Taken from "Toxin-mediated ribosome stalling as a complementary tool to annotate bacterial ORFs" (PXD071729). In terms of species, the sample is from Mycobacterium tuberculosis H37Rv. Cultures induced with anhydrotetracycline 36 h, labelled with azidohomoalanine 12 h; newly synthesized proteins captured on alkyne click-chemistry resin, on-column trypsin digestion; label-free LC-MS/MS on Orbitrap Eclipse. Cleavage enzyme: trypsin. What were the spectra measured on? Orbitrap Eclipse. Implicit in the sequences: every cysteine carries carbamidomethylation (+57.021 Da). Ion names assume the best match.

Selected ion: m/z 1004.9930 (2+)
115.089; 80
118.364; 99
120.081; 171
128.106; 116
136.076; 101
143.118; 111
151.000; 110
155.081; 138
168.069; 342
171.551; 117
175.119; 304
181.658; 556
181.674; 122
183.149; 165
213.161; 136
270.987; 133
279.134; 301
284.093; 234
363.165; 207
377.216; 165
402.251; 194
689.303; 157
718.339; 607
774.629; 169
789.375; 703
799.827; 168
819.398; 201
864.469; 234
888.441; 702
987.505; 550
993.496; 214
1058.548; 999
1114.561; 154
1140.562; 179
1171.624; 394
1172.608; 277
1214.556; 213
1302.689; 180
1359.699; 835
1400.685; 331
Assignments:
- 175.119: y1 +R
- 377.216: y3 +TT
- 718.339: y6 +PED
- 789.375: y7 +A
- 888.441: y8 +V
- 987.505: y9 +V
- 1058.548: y10 +A
- 1171.624: y11 +I
- 1302.689: y12 +M
- 1359.699: y13 +G
- 363.165: b3 +TFN
- 689.303: b7-H2O
- 120.081: imm. F
Assignment: TFNMGVGMIAVVAPEDTTR
How sure: confident
Elemental formula: C86H141N23O28S2
Monoisotopic mass: 2007.9758 Da
Precursor error: -2.2 ppm
Explained intensity: 53%
Organism: Mycobacterium tuberculosis
Neutral mass: 2007.971 Da
Order not shown by the fragments: T1-N3, M4-V6, P14-D16